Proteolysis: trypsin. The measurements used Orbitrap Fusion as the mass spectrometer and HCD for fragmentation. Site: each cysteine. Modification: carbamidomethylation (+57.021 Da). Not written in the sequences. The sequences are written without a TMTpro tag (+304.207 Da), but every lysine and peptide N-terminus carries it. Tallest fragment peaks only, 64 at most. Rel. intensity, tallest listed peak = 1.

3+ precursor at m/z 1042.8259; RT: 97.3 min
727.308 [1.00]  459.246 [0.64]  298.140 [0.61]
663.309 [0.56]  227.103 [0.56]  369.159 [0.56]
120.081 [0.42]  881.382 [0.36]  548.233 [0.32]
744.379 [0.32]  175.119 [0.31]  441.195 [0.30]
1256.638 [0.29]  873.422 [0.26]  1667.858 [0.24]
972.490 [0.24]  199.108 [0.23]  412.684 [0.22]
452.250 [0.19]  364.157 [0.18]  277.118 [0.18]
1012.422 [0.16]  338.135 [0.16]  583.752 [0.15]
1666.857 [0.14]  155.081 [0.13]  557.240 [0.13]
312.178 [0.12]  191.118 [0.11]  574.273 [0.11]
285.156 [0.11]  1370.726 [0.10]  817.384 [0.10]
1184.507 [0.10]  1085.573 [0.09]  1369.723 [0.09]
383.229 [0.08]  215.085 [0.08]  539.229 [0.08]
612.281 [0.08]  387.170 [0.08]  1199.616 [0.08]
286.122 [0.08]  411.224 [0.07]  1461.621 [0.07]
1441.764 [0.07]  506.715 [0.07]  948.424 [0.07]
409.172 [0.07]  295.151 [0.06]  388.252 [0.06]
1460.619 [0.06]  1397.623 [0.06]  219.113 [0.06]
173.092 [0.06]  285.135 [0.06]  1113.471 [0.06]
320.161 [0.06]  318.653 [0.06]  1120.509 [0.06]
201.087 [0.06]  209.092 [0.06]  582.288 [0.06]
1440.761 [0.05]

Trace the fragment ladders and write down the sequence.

The precursor ion (m/z 1042.8259, charge 3+) has a neutral mass of 3125.456 Da.

y ions, from the C-terminus, starting at water plus a proton (19.018):
y1 175.119: +156.101 = R
y2 312.178: +137.059 = H
y3 459.246: +147.068 = F
y4 574.273: +115.027 = D
y6 744.379: +170.106 = a gap that fits A + V, or G + L/I (order open)
y7 873.422: +129.043 = E
y8 972.490: +99.068 = V
y9 1085.573: +113.083 = L/I
y10 1199.616: +114.043 = N
y11 1256.638: +57.022 = G
y12 1369.723: +113.085 = L/I
y13 1440.761: +71.038 = A
y15 1666.857: +226.096 = a gap that fits E + P (order open)
Difference between MH+ and the last y ion: 1459.61 = a stretch of undetermined residues

The b ladder begins at 1.007 (a proton) and is read from the N-terminus:
b1 452.250: +451.243 = M(+15.99) with the terminal +304.21
b2 612.281: +160.031 = C(+57.02)
b3 727.308: +115.027 = D
b5 881.382: +154.074 = a gap that fits G + P (order open)
b6 1012.422: +131.040 = M
b7 1113.471: +101.049 = T
b8 1184.507: +71.036 = A
b10 1460.619: +276.112 = a gap that fits E + F (order open)

Reading, N- to C-terminus: M(ox)CD<gap 154.074>MTA<gap 276.112><gap 226.096>ALGNLVE<gap 170.106>DFHR (unresolved stretches are given as masses). Each L may be isoleucine.

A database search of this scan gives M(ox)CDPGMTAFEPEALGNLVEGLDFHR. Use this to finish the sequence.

Gap 154.074 -> PG (154.074)
Gap 276.112 -> FE (276.111)
Gap 226.096 -> PE (226.095)
Gap 170.106 -> GL (170.106)
Whole peptide: calculated 3125.458 Da, measured 3125.456.

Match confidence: 99%
Explained peaks: {"b3": 727.308, "y3": 459.246, "internal-PEA": 298.140, "b3-CH4SO": 663.309, "internal-EP": 227.103, "imm(F)": 120.081, "b5": 881.382, "y6": 744.379, "y1": 175.119, "y11": 1256.638, "y7": 873.422, "y15 M+1": 1667.858, "y8": 972.490, "internal-EP-CO": 199.108, "b1": 452.250, "internal-FE": 277.118, "b6": 1012.422, "y15": 1666.857, "internal-PG": 155.081, "y2": 312.178, "internal-AF-CO": 191.118, "y4": 574.273, "internal-LGN": 285.156, "y12 M+1": 1370.726, "b5-CH4SO": 817.384, "b8": 1184.507, "y9": 1085.573, "y12": 1369.723, "b2": 612.281, "internal-PGMT": 387.170, "y10": 1199.616, "internal-PGM": 286.122, "internal-PEAL": 411.224, "b10 M+1": 1461.621, "y13 M+1": 1441.764, "b6-CH4SO": 948.424, "y2-NH3": 295.151, "b10": 1460.619, "internal-AF": 219.113, "internal-TA": 173.092, "internal-FH": 285.135, "b7": 1113.471, "internal-TAF": 320.161, "b8-CH4SO": 1120.509, "internal-EA": 201.087, "internal-EP-H2O": 209.092, "internal-PEALGN": 582.288, "y13": 1440.761}